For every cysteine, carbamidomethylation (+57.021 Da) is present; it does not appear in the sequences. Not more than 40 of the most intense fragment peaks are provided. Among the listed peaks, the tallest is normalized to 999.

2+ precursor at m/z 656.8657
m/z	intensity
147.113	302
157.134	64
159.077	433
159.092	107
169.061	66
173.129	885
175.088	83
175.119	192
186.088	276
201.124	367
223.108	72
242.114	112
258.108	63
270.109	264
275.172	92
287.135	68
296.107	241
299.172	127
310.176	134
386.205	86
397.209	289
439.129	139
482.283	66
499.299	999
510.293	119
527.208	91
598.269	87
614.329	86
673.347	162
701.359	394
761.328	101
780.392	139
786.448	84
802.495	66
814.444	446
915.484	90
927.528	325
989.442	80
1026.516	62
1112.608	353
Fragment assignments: 175.119 [y1 +R] | 499.299 [y4 +PVQ] | 614.329 [y5 +D] | 701.359 [y6 +S] | 927.528 [y8 +LL] | 1112.608 [y10 +GQ] | 201.124 [b2 +TV] | 386.205 [b4 +GQ] | 173.129 [a2] | 186.088 [GQ internal] | 299.172 [GQL internal]
Best match: TVGQLLSDPVQR [very strong]
Error: +1.7 ppm | Bond coverage: 6 of 11 | Source protein: Protein zwilch (A0A8R2LVN5) | Position in protein: 604-615 | Taxon: Bombyx mori | Neutral mass: 1311.717 Da | Residues the ladder does not order: T1-V2, G3-Q4, P9-Q11

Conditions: The biological source of the sample is Bombyx mori. The sample: material: whole animal; time: egg, freshly laid (white); stage: egg. The enzyme used for digestion was trypsin. Run on Orbitrap Exploris 480, fragmented with HCD.